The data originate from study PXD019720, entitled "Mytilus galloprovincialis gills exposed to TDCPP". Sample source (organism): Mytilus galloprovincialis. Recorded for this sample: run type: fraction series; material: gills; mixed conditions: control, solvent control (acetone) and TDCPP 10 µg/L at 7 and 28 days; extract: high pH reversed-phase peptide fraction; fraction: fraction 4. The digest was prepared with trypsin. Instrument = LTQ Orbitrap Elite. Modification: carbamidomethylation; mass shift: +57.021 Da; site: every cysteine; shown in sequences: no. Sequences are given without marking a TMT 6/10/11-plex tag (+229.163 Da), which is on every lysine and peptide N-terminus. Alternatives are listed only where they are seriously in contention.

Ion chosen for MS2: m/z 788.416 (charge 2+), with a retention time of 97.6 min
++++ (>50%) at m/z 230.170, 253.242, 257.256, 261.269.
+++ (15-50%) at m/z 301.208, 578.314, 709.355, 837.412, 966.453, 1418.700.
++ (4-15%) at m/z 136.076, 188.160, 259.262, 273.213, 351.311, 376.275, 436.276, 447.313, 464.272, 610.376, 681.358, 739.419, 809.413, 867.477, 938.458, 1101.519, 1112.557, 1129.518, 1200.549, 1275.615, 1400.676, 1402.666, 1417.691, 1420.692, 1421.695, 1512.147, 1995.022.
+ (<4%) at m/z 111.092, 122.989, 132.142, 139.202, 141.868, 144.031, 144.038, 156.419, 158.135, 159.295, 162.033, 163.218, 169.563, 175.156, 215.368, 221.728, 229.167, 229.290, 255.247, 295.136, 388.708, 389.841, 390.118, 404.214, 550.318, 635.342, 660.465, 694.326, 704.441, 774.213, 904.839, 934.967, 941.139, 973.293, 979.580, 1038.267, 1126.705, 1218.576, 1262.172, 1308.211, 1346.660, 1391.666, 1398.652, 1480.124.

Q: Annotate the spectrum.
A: 376.28 y1 | 447.31 y2 | 610.38 y3 | 739.42 y4 | 867.48 y5 | 1112.56 y7 | 1275.62 y8 | 301.21 b1 | 464.27 b2 | 578.31 b3 | 709.36 b4 | 837.41 b5 | 966.45 b6 | 1129.52 b7 | 1200.55 b8 | 273.21 a1 | 436.28 a2 | 550.32 a3 | 681.36 a4 | 809.41 a5 | 938.46 a6 | 1101.52 a7 | 136.08 Y immonium | 230.17 tag ion

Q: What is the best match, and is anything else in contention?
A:
1. AYNMQEYAK	0.99